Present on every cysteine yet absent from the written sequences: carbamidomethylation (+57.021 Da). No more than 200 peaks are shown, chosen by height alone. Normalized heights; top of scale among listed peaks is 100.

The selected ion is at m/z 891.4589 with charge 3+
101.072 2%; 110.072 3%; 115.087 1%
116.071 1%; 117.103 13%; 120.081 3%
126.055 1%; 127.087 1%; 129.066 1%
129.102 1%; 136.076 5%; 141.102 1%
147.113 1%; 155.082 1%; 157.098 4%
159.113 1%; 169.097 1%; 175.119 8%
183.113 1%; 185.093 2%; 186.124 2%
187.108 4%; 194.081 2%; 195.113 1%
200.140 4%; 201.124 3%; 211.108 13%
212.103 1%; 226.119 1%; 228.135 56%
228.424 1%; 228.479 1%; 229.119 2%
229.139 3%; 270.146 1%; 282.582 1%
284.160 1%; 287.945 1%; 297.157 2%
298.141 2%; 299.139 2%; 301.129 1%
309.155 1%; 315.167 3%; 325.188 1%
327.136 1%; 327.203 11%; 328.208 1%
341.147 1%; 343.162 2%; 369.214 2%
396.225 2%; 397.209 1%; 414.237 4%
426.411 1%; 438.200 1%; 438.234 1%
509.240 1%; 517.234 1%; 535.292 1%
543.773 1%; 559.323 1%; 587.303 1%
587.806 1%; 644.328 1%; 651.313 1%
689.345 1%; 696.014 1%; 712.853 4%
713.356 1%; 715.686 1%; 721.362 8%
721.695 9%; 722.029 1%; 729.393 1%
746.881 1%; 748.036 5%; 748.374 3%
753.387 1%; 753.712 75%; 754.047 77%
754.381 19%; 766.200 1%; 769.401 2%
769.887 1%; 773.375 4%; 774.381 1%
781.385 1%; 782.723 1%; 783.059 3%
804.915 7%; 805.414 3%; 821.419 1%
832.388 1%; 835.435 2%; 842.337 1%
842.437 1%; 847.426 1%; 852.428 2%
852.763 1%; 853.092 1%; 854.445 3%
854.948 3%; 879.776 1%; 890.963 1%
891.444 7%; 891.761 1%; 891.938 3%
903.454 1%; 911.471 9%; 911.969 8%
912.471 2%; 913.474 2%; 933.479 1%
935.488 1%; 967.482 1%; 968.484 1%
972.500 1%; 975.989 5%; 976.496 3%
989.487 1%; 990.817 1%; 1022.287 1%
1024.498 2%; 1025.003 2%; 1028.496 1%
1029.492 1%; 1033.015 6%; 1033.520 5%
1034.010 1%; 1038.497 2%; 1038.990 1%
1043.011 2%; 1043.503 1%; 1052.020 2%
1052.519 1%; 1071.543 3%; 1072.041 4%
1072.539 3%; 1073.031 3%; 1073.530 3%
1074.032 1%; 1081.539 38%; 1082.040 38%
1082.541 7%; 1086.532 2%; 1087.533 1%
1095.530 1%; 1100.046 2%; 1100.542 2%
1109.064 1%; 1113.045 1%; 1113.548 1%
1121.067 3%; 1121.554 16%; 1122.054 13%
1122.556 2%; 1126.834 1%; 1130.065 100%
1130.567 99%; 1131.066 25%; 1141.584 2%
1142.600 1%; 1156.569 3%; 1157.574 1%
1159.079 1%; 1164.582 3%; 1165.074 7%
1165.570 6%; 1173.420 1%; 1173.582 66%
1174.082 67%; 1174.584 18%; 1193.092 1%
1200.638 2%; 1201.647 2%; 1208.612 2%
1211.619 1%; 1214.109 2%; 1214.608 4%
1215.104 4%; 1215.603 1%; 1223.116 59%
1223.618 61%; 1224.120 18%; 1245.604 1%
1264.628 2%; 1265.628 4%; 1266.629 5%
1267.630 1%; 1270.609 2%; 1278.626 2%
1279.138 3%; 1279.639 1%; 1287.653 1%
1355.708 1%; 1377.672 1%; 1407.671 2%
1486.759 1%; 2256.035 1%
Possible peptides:
1) VQVSPPNENVAIHNPFRPWWER (99%)
Matched intensity: 59%
Cleavages seen: 15 of 21
Precursor neutral mass: 2671.355 Da
Annotated peaks:
Q immonium: 101.072
H immonium: 110.072
F immonium: 120.081
int SP-CO: 157.098
int VS-CO: 159.113
int VS-H2O: 169.097
y1: 175.119
int SP: 185.093
int VS: 187.108
int PP: 195.113
a2: 200.140
b2-NH3: 211.108
int PN: 212.103
b2: 228.135
int VSP: 284.160
int QVS-H2O: 297.157
int PPN: 309.155
int QVS: 315.167
b3: 327.203
b3 iso1: 328.208
int PNE: 341.147
int ENV: 343.162
b4-H2O: 396.225
b4-NH3: 397.209
b4: 414.237
int PPNE: 438.200
y8++: 587.303
y8++ iso1: 587.806
y9++: 644.328
int PPNENV: 651.313
y10++: 712.853
y10++ iso1: 713.356
y11++: 769.401
y5: 773.375
y5 iso1: 774.381
y19+++: 782.723
y19+++ iso1: 783.059
y12++: 804.915
y12++ iso1: 805.414
y13++: 854.445
y13++ iso1: 854.948
y14++: 911.471
y14++ iso1: 911.969
y14++ iso2: 912.471
y15-NH3++: 967.482
y15++: 975.989
y15++ iso1: 976.496
y16-NH3++: 1024.498
y16-NH3++ iso1: 1025.003
y16++: 1033.015
y16++ iso1: 1033.520
y17++: 1081.539
y17++ iso1: 1082.040
y17++ iso2: 1082.541
y18-H2O++: 1121.067
y18-NH3++: 1121.554
y18-NH3++ iso1: 1122.054
y18-NH3++ iso2: 1122.556
y18++: 1130.065
y18++ iso1: 1130.567
y18++ iso2: 1131.066
y8-NH3: 1156.569
y8-NH3 iso1: 1157.574
y19-H2O++: 1164.582
y19-NH3++: 1165.074
y19-NH3++ iso1: 1165.570
y20-H2O++: 1214.109
y20-H2O++ iso1: 1214.608
y20-H2O++ iso2: 1215.104
y20-H2O++ iso3: 1215.603
y20++: 1223.116
y20++ iso1: 1223.618
y20++ iso2: 1224.120
y9-NH3: 1270.609
y21-NH3++: 1278.626
y21-NH3++ iso1: 1279.138
y21-NH3++ iso2: 1279.639
y10-NH3: 1407.671

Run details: Organism of origin: Homo sapiens. Experimental condition: material: stimulated saliva; extract: LysC and trypsin digest; method: nano-LC C18 reversed phase, Q Exactive HF, top12 DDA HCD. Note that fragmentation was by HCD.